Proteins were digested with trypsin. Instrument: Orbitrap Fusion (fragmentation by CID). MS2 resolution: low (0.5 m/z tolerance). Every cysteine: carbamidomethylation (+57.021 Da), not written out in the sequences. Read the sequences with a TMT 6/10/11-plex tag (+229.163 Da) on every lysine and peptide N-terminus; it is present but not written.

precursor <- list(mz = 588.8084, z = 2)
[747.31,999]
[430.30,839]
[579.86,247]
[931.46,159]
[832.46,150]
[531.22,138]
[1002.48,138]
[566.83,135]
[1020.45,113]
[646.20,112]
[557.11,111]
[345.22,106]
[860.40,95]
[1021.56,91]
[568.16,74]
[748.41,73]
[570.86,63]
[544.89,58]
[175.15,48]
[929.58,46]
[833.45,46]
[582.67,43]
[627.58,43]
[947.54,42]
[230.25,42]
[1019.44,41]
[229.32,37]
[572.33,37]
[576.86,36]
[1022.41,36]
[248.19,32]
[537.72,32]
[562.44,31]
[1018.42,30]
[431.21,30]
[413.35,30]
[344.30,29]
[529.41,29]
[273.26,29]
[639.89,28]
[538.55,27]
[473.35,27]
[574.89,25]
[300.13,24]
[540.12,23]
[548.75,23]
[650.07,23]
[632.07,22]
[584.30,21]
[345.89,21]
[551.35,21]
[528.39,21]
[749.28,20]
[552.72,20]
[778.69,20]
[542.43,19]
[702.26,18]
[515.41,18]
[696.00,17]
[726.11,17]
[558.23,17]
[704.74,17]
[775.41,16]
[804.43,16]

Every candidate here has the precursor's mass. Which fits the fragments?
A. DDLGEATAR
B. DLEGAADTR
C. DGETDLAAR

C, sequence DGETDLAAR.

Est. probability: 0.99
What each peak is:
- 747.31: b5
- 430.30: y4
- 579.86: precursor-H2O++
- 931.46: b7
- 832.46: y8
- 531.22: b3
- 1002.48: b8
- 646.20: y6
- 345.22: b1
- 860.40: b6
- 748.41: b5 13C
- 175.15: y1
- 833.45: y8 13C
- 431.21: y4 13C
- 273.26: y5++
- 300.13: y3-NH3